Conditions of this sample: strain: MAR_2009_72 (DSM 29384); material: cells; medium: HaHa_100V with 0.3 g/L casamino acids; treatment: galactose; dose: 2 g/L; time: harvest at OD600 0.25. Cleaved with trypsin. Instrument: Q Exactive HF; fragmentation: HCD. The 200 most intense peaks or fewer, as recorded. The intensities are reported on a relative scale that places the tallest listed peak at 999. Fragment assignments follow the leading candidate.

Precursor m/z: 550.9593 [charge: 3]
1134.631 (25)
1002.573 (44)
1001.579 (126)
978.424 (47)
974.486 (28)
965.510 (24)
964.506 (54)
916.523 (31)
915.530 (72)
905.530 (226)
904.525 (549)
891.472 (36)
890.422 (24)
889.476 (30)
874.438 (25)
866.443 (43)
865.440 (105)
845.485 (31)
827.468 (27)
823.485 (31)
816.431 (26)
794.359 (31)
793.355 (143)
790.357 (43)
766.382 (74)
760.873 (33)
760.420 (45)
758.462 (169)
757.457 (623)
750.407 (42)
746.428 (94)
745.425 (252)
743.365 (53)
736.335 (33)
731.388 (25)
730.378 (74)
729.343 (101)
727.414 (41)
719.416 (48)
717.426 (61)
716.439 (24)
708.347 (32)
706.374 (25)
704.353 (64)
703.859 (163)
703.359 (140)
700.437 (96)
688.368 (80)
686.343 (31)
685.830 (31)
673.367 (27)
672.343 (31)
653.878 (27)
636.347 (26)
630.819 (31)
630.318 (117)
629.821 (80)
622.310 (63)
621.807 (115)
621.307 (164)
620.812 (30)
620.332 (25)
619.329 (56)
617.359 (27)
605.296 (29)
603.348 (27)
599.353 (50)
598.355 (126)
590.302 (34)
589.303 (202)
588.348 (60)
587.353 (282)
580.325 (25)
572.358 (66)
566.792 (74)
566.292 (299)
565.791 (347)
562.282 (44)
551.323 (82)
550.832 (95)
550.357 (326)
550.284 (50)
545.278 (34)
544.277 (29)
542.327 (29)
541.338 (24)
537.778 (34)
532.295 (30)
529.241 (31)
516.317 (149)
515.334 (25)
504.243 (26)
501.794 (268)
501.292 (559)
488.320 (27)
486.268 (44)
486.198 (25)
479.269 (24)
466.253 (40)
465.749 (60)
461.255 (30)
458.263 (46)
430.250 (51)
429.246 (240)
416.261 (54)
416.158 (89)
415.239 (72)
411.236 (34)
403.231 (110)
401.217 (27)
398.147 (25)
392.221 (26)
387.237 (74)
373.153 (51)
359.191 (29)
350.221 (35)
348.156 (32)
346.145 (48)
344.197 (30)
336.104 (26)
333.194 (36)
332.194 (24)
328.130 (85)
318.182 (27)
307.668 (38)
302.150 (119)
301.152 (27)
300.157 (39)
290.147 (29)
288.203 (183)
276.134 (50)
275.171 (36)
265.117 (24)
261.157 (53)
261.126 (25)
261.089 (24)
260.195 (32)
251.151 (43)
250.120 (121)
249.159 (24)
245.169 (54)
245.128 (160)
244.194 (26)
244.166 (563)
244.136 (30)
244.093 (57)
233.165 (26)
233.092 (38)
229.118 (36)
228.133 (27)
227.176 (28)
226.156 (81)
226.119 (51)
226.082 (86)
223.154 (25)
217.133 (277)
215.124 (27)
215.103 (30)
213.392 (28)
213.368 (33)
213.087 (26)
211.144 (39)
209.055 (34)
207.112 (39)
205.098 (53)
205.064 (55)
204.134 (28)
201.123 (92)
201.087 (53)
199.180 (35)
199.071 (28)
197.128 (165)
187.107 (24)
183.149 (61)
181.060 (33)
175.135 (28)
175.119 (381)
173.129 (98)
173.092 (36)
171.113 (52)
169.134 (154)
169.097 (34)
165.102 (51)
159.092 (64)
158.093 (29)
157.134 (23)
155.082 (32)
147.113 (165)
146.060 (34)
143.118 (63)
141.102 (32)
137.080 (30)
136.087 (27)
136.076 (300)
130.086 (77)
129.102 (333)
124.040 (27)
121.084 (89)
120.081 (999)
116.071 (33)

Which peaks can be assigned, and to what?
147.113 y1+
244.166 y2+
359.191 y3+
458.263 y4+
589.303 y5+
736.335 y6+
793.355 y7+
541.338 b5+
598.355 b6+
745.425 b7+
915.530 b9+
129.102 y1-H2O+
130.086 y1-NH3+
226.156 y2-H2O+
672.343 y6-CH4SO+
141.102 b3-H2O++
727.414 b7-H2O+
717.426 a7+
545.278 prec-NH3+++
300.157 internal-LGE
318.182 internal-LGF
336.104 internal-GM(+15.99)M
346.145 internal-MVD
120.081 imm(F)
121.084 imm(F) isotope
245.169 y2+ isotope
590.302 y5+ isotope
746.428 b7+ isotope
794.359 y7+ isotope

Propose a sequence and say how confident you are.
KLGELGFLGM(+15.99)MVDPK
P(correct): 0.95
Probably co-isolated: VPFGLAIIDR, 2+, precursor 550.83. Ions: y1+ 175.119, b2+ 197.128, y2+ 290.147, b3+ 344.197, b4+ 401.217, y3+ 403.231, y4+ 516.317, y5+ 587.353, y6+ 700.437, y7+ 757.457, y8+ 904.525, y9+ 1001.579